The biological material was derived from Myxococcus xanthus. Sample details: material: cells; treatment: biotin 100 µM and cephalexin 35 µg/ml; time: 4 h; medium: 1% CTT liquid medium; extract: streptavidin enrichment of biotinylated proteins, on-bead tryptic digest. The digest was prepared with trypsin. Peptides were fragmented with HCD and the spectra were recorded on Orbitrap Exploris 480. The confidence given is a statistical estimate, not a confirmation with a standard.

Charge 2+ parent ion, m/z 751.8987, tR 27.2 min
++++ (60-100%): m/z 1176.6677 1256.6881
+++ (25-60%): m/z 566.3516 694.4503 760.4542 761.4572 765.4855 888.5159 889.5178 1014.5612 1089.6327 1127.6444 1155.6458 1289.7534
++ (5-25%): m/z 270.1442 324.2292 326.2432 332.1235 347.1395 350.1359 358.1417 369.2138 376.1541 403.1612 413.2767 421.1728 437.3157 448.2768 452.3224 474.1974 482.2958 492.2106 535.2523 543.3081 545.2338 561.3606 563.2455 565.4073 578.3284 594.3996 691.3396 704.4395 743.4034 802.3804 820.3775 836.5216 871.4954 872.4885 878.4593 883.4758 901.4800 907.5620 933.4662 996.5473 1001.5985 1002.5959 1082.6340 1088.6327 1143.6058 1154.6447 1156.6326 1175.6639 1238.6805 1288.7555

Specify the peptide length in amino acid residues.
Number of residues: 14.

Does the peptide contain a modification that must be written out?
None.

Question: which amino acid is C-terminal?
Methionine, M.

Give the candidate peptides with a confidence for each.
EGYAAAKPIILEPM - 99%

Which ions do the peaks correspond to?
376.15 is y3 | 1082.63 is y10 | 350.14 is b3 | 421.17 is b4 | 492.21 is b5 | 563.25 is b6 | 691.34 is b7 | 901.48 is b9 | 1014.56 is b10 | 1127.64 is b11 | 1256.69 is b12 | 358.14 is y3-H2O | 332.12 is b3-H2O | 403.16 is b4-H2O | 474.20 is b5-H2O | 545.23 is b6-H2O | 883.48 is b9-H2O | 996.55 is b10-H2O | 1238.68 is b12-H2O | 535.25 is a6 | 324.23 is internal-PII | 437.32 is internal-PIIL | 452.32 is internal-KPII | 566.35 is internal-PIILE

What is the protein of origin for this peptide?
Elongation factor G 1 (fusA1, Q1D9P5), residues 593 to 606.

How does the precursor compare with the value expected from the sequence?
The error is -1.5 ppm, given a calculated m/z of 751.8998.

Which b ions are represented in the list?
b3, b4, b5, b6, b7, b9, b10, b11 and b12.

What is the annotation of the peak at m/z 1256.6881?
You are looking at b12 at m/z 1256.6881, which corresponds to the first 12 residues (EGYAAAKPIILE), charge 1+.